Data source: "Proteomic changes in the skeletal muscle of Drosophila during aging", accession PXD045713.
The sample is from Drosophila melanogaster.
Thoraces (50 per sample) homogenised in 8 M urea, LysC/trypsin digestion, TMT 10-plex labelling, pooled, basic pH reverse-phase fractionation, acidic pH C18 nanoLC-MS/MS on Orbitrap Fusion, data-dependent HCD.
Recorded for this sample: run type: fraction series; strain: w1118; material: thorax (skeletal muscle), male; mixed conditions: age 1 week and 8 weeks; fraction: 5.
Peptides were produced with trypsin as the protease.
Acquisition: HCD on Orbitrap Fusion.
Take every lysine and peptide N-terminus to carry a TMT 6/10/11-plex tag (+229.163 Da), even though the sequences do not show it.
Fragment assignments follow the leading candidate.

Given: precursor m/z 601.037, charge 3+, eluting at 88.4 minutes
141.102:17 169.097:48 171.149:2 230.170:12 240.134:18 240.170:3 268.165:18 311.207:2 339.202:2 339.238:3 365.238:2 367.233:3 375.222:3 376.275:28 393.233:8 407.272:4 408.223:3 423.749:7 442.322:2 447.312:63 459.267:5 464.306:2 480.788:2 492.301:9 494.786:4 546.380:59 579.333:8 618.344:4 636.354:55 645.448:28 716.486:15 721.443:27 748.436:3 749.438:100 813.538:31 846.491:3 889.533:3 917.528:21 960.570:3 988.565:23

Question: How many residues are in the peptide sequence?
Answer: 14 residues.

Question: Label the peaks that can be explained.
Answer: 376.28 (y1 +K) | 447.31 (y2 +A) | 546.38 (y3 +V) | 645.45 (y4 +V) | 716.49 (y5 +A) | 813.54 (y6 +P) | 407.27 (y6²⁺) | 393.23 (b1 +Y) | 492.30 (b2 +V) | 579.33 (b3 +S) | 636.35 (b4 +G) | 749.44 (b5 +I) | 846.49 (b6 +P) | 917.53 (b7 +A) | 988.57 (b8 +A) | 618.34 (b4-H2O) | 365.24 (a1) | 464.31 (a2) | 721.44 (a5) | 889.53 (a7) | 960.57 (a8) | 141.10 (internal PA-CO) | 169.10 (internal PA) | 240.13 (internal PAA) | 268.17 (internal GIP) | 339.20 (internal GIPA) | 367.23 (internal PAVV) | 408.22 (internal PAAPA) | 230.17 (tag ion)

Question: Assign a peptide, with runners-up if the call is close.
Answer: YVSGIPAAPAVVAK
Confidence: secure

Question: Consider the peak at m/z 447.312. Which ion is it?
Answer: m/z 447.312 corresponds to y2, i.e. the last 2 residues (AK), charge 1+.

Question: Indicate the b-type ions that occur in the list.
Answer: b1, b2, b3, b4, b5, b6, b7 and b8.

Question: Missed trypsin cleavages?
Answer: None present.